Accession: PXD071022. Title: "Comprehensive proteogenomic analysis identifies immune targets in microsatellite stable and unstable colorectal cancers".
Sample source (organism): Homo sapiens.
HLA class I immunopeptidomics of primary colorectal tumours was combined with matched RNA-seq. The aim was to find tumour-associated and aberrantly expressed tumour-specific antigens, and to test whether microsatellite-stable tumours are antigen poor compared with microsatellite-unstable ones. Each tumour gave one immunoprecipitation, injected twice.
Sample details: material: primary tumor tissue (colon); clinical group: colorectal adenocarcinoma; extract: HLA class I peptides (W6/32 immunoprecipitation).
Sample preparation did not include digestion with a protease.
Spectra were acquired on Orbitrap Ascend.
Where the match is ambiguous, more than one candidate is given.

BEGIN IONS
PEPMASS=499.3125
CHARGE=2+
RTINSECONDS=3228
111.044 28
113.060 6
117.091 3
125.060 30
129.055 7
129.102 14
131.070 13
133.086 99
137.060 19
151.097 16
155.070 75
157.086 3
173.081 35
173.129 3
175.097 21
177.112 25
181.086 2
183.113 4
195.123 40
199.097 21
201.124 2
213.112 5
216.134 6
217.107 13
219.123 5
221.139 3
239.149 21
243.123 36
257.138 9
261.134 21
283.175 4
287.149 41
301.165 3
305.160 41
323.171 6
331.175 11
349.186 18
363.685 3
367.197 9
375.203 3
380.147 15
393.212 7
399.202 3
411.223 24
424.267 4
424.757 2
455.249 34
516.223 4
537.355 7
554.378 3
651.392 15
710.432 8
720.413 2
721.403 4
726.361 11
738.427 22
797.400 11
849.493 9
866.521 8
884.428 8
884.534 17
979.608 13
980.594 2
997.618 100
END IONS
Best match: RPGLLNSKL, fairly confident
Mods: none
Chemical formula: C44H80N14O12
Calculated mass: 996.6080 Da
Intensity explained: 17%
Cleavages seen: 5 of 8
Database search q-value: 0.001
Protein match: Lon protease homolog 2, peroxisomal (LONP2, Q86WA8)
Location: 844-852
Protein's organism: Homo sapiens
Ion assignments: 424.267 [b4], 424.757 [b8-H2O++], 537.355 [b5], 651.392 [b6], 710.432 [a7], 720.413 [b7-H2O], 721.403 [b7-NH3], 738.427 [b7], 849.493 [b8-NH3], 866.521 [b8], 997.618 [precursor]